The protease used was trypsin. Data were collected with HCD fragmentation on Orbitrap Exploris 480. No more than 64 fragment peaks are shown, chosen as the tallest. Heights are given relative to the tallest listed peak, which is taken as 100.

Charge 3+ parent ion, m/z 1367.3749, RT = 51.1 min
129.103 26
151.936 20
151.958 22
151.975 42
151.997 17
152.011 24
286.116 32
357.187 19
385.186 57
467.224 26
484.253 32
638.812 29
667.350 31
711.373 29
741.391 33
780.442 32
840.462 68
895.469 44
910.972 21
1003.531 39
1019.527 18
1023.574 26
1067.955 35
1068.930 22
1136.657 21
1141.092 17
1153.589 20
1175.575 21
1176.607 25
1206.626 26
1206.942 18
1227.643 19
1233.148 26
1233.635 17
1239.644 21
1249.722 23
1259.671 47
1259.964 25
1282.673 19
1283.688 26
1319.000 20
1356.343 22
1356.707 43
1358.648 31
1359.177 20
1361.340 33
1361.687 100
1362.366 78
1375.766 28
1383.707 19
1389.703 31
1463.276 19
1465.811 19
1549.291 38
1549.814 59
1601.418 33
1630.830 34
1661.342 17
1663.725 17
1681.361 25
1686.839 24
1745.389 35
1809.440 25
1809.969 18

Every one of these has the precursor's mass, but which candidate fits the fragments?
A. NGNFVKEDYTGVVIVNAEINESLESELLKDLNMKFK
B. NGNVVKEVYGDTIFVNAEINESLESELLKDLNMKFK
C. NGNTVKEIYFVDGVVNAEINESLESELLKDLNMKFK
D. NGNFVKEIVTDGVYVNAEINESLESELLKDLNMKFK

B: NGNVVKEVYGDTIFVNAEINESLESELLKDLNMKFK. Tally of matched b and y ions: 14 for A, 25 for B, 14 for C and 14 for D.

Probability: 0.99
Fragment matches: 129.103 y1-H2O, 286.116 b3, 357.187 a4, 385.186 b4, 467.224 b5-NH3, 484.253 b5, 638.812 b12++, 667.350 y5, 741.391 b7, 780.442 y6, 840.462 b8, 895.469 y7, 910.972 b17++, 1003.531 b9, 1019.527 y17++, 1023.574 y8, 1136.657 y9, 1153.589 b21++, 1175.575 b11, 1233.148 y21++, 1249.722 y10, 1282.673 y22++, 1361.340 precursor-H2O+++, 1361.687 b25++, 1389.703 b13, 1463.276 y25++, 1465.811 y12, 1549.291 y27++, 1630.830 y28++